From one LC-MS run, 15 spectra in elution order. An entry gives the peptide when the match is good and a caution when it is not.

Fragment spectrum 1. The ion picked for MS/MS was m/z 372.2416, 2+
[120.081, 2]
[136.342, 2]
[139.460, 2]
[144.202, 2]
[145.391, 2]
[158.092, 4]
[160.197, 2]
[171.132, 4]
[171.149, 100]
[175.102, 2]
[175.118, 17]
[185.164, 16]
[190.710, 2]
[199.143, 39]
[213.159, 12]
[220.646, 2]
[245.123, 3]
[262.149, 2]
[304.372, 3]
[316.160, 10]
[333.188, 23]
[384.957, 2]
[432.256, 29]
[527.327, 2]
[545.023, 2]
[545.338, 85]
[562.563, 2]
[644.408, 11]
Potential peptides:
1. VLVVSGR(me) [tentative, 40%]
2. LVVVGTR [doubtful, 15%]
The evidence is split between these peptides.
Peak assignments (top candidate):
333.188 → y3
432.256 → y4
644.408 → y6
213.159 → b2
316.160 → y3-NH3
185.164 → a2

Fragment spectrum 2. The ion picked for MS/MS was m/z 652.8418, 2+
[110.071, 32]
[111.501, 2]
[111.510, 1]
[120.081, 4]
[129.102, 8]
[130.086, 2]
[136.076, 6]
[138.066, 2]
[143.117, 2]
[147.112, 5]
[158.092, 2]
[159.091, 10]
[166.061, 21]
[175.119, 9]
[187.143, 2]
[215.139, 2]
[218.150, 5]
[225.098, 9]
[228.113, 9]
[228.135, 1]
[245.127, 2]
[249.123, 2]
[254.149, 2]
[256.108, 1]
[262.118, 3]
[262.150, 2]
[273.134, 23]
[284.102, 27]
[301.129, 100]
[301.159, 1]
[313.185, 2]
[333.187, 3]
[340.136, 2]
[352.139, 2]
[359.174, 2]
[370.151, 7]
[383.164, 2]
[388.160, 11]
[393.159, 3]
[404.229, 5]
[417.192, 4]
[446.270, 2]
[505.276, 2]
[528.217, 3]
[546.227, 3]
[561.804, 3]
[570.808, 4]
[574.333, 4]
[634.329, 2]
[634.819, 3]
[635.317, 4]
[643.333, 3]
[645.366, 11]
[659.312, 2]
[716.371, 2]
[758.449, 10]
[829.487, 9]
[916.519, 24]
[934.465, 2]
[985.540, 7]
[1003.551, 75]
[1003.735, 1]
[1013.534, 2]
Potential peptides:
1. YHSSALAQLASR at M+1 [confident, 99%]
Elemental formula: C56H90N18O18
Peak assignments:
175.119 → y1
262.150 → y2
333.187 → y3
446.270 → y4
574.333 → y5
645.366 → y6
758.449 → y7
829.487 → y8
916.519 → y9
1003.551 → y10
570.808 → y11++
301.129 → b2
388.160 → b3
546.227 → b5
659.312 → b6
158.092 → y1-NH3
245.127 → y2-NH3
985.540 → y10-H2O
561.804 → y11-H2O++
370.151 → b3-H2O
528.217 → b5-H2O
273.134 → a2
643.333 → prec-H2O++
225.098 → int HS
313.185 → int LAQ
383.164 → int HSSA
110.071 → immonium H
136.076 → immonium Y

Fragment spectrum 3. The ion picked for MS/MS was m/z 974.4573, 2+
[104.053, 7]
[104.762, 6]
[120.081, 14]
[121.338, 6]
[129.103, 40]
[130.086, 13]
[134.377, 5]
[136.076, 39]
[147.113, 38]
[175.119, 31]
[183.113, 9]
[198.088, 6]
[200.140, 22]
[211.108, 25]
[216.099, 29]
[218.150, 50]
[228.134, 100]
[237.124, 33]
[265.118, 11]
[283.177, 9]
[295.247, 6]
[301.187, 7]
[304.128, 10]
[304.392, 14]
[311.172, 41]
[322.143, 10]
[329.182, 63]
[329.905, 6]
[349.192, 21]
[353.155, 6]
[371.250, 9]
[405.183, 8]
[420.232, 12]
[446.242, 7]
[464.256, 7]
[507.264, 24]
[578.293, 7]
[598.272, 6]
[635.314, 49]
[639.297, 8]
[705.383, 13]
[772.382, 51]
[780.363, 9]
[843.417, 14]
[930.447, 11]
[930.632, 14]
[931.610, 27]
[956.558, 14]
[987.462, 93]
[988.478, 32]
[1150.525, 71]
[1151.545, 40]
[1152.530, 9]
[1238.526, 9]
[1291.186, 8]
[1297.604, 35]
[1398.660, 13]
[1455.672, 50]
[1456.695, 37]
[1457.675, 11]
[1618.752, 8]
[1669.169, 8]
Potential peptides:
1. LNTYGTFYGSAHGASAMAK at M+1 [confident, 99%]
Elemental formula: C86H127N23O27S; Source protein: Ketoreductase domain-containing protein (PCOR1329_LOCUS32257, A0ABN9SSN6); Location: 113-131
Peak assignments:
147.113 → y1
218.150 → y2
349.192 → y3
420.232 → y4
507.264 → y5
578.293 → y6
635.314 → y7
772.382 → y8
843.417 → y9
930.447 → y10
987.462 → y11
1150.525 → y12
1297.604 → y13
1398.660 → y14
1455.672 → y15
1618.752 → y16
228.134 → b2
329.182 → b3
129.103 → y1-H2O
130.086 → y1-NH3
211.108 → b2-NH3
311.172 → b3-H2O
780.363 → b7-NH3
200.140 → a2
301.187 → a3
198.088 → int NT-H2O
216.099 → int NT
237.124 → int TY-CO
265.118 → int TY
304.128 → int TYG-H2O
322.143 → int TYG
353.155 → int GSAH
104.053 → immonium M
120.081 → immonium F
136.076 → immonium Y

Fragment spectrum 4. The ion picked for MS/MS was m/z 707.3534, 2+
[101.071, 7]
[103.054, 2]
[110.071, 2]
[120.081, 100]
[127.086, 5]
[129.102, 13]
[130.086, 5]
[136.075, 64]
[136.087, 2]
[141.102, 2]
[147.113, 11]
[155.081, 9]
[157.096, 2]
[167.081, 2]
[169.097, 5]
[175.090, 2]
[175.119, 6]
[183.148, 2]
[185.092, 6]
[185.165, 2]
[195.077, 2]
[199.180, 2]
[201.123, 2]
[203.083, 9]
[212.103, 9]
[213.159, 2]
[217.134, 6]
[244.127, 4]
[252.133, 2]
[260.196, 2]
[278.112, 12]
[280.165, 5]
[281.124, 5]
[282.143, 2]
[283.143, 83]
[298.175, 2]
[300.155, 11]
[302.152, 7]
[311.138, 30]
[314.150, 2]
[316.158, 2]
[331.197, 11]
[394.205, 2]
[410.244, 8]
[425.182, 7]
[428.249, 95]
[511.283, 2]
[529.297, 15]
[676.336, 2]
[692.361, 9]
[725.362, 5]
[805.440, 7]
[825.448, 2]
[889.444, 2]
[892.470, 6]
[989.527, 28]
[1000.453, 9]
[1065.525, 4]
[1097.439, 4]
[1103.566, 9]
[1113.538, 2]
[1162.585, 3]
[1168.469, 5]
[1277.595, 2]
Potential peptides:
1. FYNPSLYTPP(ox)AK [leaning, 70%]
2. FYNPSLYTP(ox)PAK [doubtful, 5%]
Localization is not certain.
Peak assignments (top candidate):
147.113 → y1
331.197 → y3
428.249 → y4
529.297 → y5
692.361 → y6
805.440 → y7
892.470 → y8
989.527 → y9
1103.566 → y10
311.138 → b2
425.182 → b3
129.102 → y1-H2O
130.086 → y1-NH3
201.123 → y2-NH3
511.283 → y5-H2O
283.143 → a2
157.096 → int PS-CO
167.081 → int PS-H2O
185.092 → int PS
212.103 → int NP
278.112 → int YN
280.165 → int PSL-H2O
282.143 → int PP(ox)A
298.175 → int PSL
120.081 → immonium F
136.075 → immonium Y

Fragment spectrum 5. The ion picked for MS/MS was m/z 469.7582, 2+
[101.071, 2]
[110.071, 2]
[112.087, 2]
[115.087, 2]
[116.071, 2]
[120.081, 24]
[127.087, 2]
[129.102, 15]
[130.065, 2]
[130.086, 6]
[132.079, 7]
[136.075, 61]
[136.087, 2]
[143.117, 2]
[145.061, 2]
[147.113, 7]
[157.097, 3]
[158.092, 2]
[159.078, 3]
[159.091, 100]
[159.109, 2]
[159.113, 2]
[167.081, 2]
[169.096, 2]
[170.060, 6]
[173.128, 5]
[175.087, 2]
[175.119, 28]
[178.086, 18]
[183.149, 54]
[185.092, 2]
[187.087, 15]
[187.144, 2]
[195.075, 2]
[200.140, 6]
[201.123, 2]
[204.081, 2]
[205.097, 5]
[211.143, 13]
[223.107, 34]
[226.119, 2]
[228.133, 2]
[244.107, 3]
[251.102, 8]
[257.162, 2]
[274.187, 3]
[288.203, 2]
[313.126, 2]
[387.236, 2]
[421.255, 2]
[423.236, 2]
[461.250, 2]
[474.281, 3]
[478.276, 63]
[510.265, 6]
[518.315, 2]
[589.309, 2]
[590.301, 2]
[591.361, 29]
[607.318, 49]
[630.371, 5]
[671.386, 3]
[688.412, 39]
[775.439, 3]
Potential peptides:
1. YSPIGFVR [confident, 99%]
Elemental formula: C45H67N11O11; Termini: one end was not made by the enzyme
Peak assignments:
175.119 → y1
274.187 → y2
421.255 → y3
478.276 → y4
591.361 → y5
688.412 → y6
775.439 → y7
251.102 → b2
158.092 → y1-NH3
257.162 → y2-NH3
671.386 → y6-NH3
223.107 → a2
157.097 → int SP-CO
167.081 → int SP-H2O
183.149 → int PI-CO
185.092 → int SP
205.097 → int GF
211.143 → int PI
112.087 → immonium R-NH3
120.081 → immonium F
136.075 → immonium Y

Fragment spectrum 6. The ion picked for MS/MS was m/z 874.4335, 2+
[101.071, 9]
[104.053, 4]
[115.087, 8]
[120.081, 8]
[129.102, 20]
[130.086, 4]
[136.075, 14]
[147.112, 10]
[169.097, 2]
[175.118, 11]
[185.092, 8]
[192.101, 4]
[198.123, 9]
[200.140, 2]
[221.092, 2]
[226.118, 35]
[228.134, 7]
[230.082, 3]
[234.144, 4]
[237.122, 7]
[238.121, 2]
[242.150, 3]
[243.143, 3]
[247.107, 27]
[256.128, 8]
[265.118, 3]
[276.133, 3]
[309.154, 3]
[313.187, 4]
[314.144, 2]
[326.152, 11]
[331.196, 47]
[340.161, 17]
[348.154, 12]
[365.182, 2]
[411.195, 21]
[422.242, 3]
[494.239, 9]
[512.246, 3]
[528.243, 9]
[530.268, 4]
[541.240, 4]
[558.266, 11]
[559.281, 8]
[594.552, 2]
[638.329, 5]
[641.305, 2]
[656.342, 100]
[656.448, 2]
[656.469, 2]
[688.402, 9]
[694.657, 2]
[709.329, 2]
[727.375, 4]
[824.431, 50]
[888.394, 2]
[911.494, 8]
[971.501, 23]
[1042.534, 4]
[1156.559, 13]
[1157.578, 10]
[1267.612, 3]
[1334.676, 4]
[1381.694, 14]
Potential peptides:
1. YTTPQNAFPAPPMPSK at M+1 [confident, 99%]
Elemental formula: C80H119N19O23S
Peak assignments:
147.112 → y1
234.144 → y2
331.196 → y3
559.281 → y5
656.342 → y6
727.375 → y7
824.431 → y8
971.501 → y9
1042.534 → y10
1381.694 → y13
265.118 → b2
129.102 → y1-H2O
130.086 → y1-NH3
313.187 → y3-H2O
638.329 → y6-H2O
247.107 → b2-H2O
348.154 → b3-H2O
1267.612 → b12-H2O
237.122 → a2
169.097 → int PA
185.092 → int PS
198.123 → int PQ-CO
226.118 → int PQ
314.144 → int QNA
326.152 → int PPM
340.161 → int PQN
411.195 → int PQNA
494.239 → int PAPPM
558.266 → int PQNAF
101.071 → immonium Q
104.053 → immonium M
120.081 → immonium F
136.075 → immonium Y

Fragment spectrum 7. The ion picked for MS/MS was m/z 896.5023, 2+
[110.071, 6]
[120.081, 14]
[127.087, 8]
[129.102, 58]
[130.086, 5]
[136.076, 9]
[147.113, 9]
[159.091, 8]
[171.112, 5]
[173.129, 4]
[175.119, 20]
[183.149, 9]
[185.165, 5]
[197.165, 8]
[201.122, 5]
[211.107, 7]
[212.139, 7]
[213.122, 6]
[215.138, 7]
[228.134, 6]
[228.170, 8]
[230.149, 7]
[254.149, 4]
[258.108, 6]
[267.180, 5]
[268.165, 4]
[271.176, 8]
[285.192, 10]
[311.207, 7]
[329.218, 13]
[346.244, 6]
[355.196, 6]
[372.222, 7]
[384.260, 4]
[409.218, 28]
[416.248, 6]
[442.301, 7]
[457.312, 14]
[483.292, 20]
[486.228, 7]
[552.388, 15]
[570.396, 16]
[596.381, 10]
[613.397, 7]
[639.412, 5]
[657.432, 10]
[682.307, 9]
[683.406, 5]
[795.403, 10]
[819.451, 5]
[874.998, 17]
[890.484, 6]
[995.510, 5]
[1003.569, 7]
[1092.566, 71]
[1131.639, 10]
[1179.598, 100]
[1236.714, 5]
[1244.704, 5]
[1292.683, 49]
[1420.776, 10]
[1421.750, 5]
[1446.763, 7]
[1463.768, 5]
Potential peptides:
1. KTVK(carb)ISPSILSADFSR [fairly confident, 90%]
Elemental formula: C79H134N22O25; Source protein: ribulose-phosphate 3-epimerase (PCOR1329_LOCUS3446, A0ABN9PRF4); Location: 105-120
Peak assignments:
175.119 → y1
409.218 → y3
682.307 → y6
795.403 → y7
995.510 → y9
1092.566 → y10
1179.598 → y11
1292.683 → y12
1463.768 → y13
230.149 → b2
329.218 → b3
613.397 → b5
890.484 → y8-H2O
1446.763 → y13-NH3
212.139 → b2-H2O
213.122 → b2-NH3
311.207 → b3-H2O
483.292 → b4-NH3
596.381 → b5-NH3
683.406 → b6-NH3
173.129 → int TV-CO
201.122 → int TV
271.176 → int VK(carb)
285.192 → int K(carb)I
372.222 → int TVK(carb)
384.260 → int VK(carb)I
120.081 → immonium F

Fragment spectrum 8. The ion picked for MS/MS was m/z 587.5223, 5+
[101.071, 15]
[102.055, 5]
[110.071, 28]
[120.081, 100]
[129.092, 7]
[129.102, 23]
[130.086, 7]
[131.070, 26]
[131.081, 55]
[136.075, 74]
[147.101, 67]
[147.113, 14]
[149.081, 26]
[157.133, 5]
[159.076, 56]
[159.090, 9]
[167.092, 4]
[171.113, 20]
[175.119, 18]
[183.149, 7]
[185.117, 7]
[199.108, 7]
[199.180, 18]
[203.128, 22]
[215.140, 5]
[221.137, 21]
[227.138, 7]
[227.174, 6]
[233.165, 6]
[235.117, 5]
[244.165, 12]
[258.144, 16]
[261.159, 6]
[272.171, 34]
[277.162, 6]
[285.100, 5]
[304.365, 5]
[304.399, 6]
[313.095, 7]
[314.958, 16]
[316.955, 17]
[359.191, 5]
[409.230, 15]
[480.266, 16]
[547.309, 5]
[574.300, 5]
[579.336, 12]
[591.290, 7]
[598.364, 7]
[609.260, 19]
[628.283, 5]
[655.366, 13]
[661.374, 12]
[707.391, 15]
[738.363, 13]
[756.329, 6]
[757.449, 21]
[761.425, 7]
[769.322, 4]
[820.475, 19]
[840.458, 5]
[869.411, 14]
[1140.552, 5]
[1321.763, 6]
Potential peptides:
1. SALPTTDGHFLITGVTPGPHLLQVAHPR at M+1 [fairly confident, 90%]
Elemental formula: C133H210N38O37
Peak assignments:
175.119 → y1
272.171 → y2
409.230 → y3
480.266 → y4
579.336 → y5
707.391 → y6
820.475 → y7
1321.763 → y12
661.374 → y12++
761.425 → y14++
840.458 → y16++
159.076 → b2
1140.552 → b11
131.081 → a2
244.165 → a3
171.113 → int VA
199.108 → int PT
199.180 → int LI-CO
215.140 → int IT
227.174 → int LI
233.165 → int FL-CO
235.117 → int PH
258.144 → int TGV
261.159 → int FL
359.191 → int TGVT
609.260 → int PTTDGH
101.071 → immonium Q
110.071 → immonium H
120.081 → immonium F

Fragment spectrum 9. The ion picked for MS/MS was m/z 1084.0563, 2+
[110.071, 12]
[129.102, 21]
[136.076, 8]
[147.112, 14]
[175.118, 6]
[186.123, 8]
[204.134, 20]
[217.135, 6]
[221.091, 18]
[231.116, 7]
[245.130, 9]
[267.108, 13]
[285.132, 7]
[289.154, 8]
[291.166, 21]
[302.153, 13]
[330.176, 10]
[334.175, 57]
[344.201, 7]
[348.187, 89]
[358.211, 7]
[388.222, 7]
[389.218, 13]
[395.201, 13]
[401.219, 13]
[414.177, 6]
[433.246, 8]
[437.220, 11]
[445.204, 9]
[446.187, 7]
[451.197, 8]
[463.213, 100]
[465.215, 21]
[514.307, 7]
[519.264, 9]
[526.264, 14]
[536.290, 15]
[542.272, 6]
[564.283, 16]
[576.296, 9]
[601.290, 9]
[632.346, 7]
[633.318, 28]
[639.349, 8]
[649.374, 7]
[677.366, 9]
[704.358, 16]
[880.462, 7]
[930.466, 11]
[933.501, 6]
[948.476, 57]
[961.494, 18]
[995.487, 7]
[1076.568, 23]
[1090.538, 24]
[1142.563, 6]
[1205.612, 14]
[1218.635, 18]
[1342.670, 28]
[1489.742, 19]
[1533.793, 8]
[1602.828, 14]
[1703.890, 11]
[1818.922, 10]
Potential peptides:
1. YGLMVLFHEKPFAGIN(deam)GSGK at M+1 [fairly confident, 90%]
Elemental formula: C101H152N24O27S
Peak assignments:
147.112 → y1
204.134 → y2
291.166 → y3
348.187 → y4
463.213 → y5
576.296 → y6
633.318 → y7
704.358 → y8
948.476 → y10
1076.568 → y11
1205.612 → y12
1342.670 → y13
1489.742 → y14
1602.828 → y15
221.091 → b2
334.175 → b3
465.215 → b4
564.283 → b5
677.366 → b6
961.494 → b8
1090.538 → b9
1218.635 → b10
1533.793 → b13
1703.890 → b15
1818.922 → b16
129.102 → y1-H2O
186.123 → y2-H2O
330.176 → y4-H2O
445.204 → y5-H2O
446.187 → y5-NH3
930.466 → y10-H2O
437.220 → a4
536.290 → a5
649.374 → a6
933.501 → a8
217.135 → int LM-CO
231.116 → int MV
245.130 → int LM
267.108 → int HE
285.132 → int FH
302.153 → int GLM
344.201 → int LMV
389.218 → int FAGI
395.201 → int HEK
401.219 → int GLMV
414.177 → int FHE
542.272 → int FHEK
110.071 → immonium H
136.076 → immonium Y

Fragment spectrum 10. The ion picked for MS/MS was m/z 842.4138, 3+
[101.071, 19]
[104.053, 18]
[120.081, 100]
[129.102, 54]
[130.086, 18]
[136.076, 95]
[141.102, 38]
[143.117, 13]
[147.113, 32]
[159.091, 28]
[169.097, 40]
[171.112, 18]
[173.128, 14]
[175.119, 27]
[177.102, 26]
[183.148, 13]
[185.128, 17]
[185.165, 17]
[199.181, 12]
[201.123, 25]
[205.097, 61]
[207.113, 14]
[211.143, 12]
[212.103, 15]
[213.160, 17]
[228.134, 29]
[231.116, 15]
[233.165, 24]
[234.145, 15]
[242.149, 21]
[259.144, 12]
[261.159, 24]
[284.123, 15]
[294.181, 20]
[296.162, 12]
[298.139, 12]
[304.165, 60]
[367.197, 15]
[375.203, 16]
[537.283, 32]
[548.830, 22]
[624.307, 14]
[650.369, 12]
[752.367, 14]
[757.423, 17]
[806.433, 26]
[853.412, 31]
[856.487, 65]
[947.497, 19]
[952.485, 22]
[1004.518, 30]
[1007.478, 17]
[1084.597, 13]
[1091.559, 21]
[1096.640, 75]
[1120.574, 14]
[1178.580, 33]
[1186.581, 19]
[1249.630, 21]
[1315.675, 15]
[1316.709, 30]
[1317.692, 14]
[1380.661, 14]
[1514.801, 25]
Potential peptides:
1. DPN(deam)RHDLTFIQSFVTQYASGAR at M+1 [tentative, 50%]
2. DPNRHDLTFIQ(deam)SFVTQYASGAR at M+1 [doubtful, 25%]
3. DPNRHDLTFIQSFVTQYASGAR at M+2 [doubtful, 10%]
A deamidated peptide is hard to tell from a heavier isotope of the unmodified one.
Peak assignments (top candidate):
175.119 → y1
624.307 → y6
752.367 → y7
853.412 → y8
952.485 → y9
1186.581 → y11
101.071 → immonium Q
120.081 → immonium F
136.076 → immonium Y

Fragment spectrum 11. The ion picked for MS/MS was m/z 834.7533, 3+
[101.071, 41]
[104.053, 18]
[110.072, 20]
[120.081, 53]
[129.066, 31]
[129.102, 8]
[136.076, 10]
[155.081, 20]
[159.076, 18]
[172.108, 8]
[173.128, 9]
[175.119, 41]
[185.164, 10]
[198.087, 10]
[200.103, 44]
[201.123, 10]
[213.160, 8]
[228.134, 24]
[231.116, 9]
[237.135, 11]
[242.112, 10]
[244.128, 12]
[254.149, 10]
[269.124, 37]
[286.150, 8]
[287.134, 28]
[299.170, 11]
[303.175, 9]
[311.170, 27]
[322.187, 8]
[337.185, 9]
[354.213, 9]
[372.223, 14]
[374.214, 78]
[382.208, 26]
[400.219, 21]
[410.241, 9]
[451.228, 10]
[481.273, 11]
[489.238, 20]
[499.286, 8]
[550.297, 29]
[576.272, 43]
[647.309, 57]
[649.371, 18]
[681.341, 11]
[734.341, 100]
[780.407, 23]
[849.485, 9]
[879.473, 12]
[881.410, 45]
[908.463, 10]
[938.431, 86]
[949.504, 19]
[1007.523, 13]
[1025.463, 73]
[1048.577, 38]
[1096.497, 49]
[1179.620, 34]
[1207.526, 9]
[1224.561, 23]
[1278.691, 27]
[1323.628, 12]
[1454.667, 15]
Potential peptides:
1. GAAGLVE(me)ALH(ox)VMVQASGFSASDAQR [fairly confident, 90%]
Elemental formula: C106H172N32O36S; Source protein: Uncharacterized protein (PCOR1329_LOCUS8920, A0ABN9QCE0); Location: 159-183
Peak assignments:
175.119 → y1
303.175 → y2
374.214 → y3
489.238 → y4
576.272 → y5
647.309 → y6
734.341 → y7
881.410 → y8
938.431 → y9
1025.463 → y10
1096.497 → y11
1224.561 → y12
1323.628 → y13
1454.667 → y14
129.066 → b2
200.103 → b3
949.504 → b10
1048.577 → b11
1179.620 → b12
1278.691 → b13
286.150 → y2-NH3
1207.526 → y12-NH3
101.071 → a2
172.108 → a3
159.076 → int AS
185.164 → int LV-CO
213.160 → int LV
228.134 → int VQ
231.116 → int VM
269.124 → int QAS-H2O
287.134 → int QAS
299.170 → int VQA
104.053 → immonium M
110.072 → immonium H
120.081 → immonium F

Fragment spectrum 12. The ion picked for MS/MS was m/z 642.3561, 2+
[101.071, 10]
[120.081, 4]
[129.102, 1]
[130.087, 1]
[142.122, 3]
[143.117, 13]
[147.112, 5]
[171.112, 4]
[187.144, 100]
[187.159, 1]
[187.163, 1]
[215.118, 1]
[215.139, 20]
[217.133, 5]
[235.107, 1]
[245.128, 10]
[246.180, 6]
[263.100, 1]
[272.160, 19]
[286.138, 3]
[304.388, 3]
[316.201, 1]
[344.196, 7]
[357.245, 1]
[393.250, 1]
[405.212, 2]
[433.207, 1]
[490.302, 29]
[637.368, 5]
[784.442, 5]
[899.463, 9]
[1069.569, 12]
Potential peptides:
1. TLGIDFFPFVK [confident, 99%]
Elemental formula: C65H94N12O15; Source protein: serine--tRNA ligase (PCOR1329_LOCUS30358, A0ABN9SKM7); Location: 434-444; Termini: one end was not made by the enzyme
Peak assignments:
147.112 → y1
246.180 → y2
393.250 → y3
490.302 → y4
637.368 → y5
784.442 → y6
899.463 → y7
1069.569 → y9
215.139 → b2
272.160 → b3
129.102 → y1-H2O
130.087 → y1-NH3
187.144 → a2
143.117 → int LG-CO
171.112 → int LG
217.133 → int FP-CO
235.107 → int DF-CO
245.128 → int FP
263.100 → int DF
286.138 → int GID
344.196 → int PFV
433.207 → int GIDF
120.081 → immonium F

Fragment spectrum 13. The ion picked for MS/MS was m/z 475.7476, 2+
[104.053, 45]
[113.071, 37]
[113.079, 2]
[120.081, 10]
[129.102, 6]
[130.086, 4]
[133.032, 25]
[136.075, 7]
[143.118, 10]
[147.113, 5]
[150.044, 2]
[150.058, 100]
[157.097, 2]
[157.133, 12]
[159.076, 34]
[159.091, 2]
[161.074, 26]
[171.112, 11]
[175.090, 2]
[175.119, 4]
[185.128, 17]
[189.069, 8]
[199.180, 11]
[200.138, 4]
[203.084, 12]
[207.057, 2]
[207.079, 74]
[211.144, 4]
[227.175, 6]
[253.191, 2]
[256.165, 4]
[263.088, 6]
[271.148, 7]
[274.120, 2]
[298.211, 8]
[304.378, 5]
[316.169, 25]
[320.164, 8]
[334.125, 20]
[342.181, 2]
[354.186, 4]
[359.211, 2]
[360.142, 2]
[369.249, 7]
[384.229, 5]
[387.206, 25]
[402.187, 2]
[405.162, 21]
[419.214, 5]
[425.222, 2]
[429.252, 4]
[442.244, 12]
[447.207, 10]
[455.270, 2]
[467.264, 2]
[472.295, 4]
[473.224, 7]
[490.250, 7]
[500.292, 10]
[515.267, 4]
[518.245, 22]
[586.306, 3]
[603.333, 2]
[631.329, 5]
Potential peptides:
1. LAMMAIIGM [confident, 99%]
Elemental formula: C41H75N9O10S3; Termini: one end was not made by the enzyme
Peak assignments:
150.058 → y1
207.079 → y2
320.164 → y3
185.128 → b2
316.169 → b3
447.207 → b4
518.245 → b5
631.329 → b6
189.069 → y2-H2O
157.133 → a2
419.214 → a4
490.250 → a5
603.333 → a6
143.118 → int IG-CO
171.112 → int IG
175.090 → int AM-CO
199.180 → int II-CO
203.084 → int AM
227.175 → int II
263.088 → int MM
298.211 → int AII
334.125 → int AMM
405.162 → int AMMA
429.252 → int MAII
104.053 → immonium M

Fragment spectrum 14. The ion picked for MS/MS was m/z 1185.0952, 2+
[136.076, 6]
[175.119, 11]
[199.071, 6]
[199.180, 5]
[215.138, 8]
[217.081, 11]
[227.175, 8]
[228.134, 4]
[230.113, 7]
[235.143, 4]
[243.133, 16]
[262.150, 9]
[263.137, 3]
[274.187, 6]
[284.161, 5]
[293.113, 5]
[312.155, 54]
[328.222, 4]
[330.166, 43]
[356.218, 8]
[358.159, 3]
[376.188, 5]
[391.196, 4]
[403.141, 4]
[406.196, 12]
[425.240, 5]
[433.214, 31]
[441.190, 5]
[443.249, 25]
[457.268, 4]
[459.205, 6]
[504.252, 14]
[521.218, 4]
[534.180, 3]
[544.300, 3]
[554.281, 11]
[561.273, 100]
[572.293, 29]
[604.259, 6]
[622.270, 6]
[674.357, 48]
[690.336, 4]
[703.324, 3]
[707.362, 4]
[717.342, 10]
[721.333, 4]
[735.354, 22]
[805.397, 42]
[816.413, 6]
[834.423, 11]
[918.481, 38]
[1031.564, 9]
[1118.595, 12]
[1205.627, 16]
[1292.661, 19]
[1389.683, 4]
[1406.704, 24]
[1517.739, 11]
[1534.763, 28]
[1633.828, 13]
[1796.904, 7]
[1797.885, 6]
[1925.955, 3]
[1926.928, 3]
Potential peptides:
1. DTLLEYVQP(ox)SSSILMLGAGNSR at M+2 [confident, 99%]
Elemental formula: C101H167N27O36S; Source protein: Methyltransferase type 11 domain-containing protein (PCOR1329_LOCUS35508, A0ABN9T4M2); Location: 32-53
Peak assignments:
175.119 → y1
262.150 → y2
433.214 → y4
504.252 → y5
561.273 → y6
674.357 → y7
805.397 → y8
918.481 → y9
1031.564 → y10
1118.595 → y11
1205.627 → y12
1292.661 → y13
217.081 → b2
330.166 → b3
443.249 → b4
572.293 → b5
735.354 → b6
834.423 → b7
199.071 → b2-H2O
312.155 → b3-H2O
425.240 → b4-H2O
554.281 → b5-H2O
717.342 → b6-H2O
816.413 → b7-H2O
544.300 → a5
707.362 → a6
199.180 → int LL-CO
215.138 → int TL
227.175 → int LL
228.134 → int VQ
235.143 → int YV-CO
243.133 → int LE
263.137 → int YV
293.113 → int EY
328.222 → int TLL
356.218 → int LLE
391.196 → int YVQ
406.196 → int LEY
457.268 → int TLLE
136.076 → immonium Y

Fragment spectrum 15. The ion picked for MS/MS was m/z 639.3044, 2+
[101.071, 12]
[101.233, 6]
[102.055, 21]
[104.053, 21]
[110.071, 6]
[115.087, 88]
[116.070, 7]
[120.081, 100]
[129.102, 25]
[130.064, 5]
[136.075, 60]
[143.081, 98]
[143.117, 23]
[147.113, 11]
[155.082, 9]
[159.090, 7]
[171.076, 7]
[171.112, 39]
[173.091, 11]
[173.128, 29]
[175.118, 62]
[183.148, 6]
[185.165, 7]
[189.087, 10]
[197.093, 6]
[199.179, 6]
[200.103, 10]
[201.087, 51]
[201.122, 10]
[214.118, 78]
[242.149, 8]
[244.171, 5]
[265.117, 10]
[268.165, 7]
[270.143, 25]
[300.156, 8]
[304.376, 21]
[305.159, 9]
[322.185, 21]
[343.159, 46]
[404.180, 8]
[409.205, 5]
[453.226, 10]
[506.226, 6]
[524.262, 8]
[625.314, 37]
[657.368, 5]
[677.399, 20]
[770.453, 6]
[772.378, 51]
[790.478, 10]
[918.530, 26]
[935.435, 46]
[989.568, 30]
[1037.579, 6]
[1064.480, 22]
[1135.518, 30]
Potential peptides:
1. (carb)-VAEYFTAMFR [fairly confident, 90%]
Elemental formula: C59H84N14O16S
Peak assignments:
175.118 → y1
322.185 → y2
453.226 → y3
524.262 → y4
625.314 → y5
772.378 → y6
935.435 → y7
1064.480 → y8
1135.518 → y9
143.081 → b1
214.118 → b2
343.159 → b3
506.226 → b4
305.159 → y2-NH3
115.087 → a1
155.082 → int TA-H2O
173.091 → int TA
201.087 → int AE
102.055 → immonium E
104.053 → immonium M
120.081 → immonium F
136.075 → immonium Y

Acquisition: The sample originates from Prorocentrum donghaiense. The sample: material: cells (field phytoplankton); setting: coastal sea, dinoflagellate bloom area; extract: tryptic peptides, high-pH reversed-phase fraction. Proteins were cut into peptides with trypsin. The instrument in this experiment was Q Exactive HF; ions were fragmented by HCD.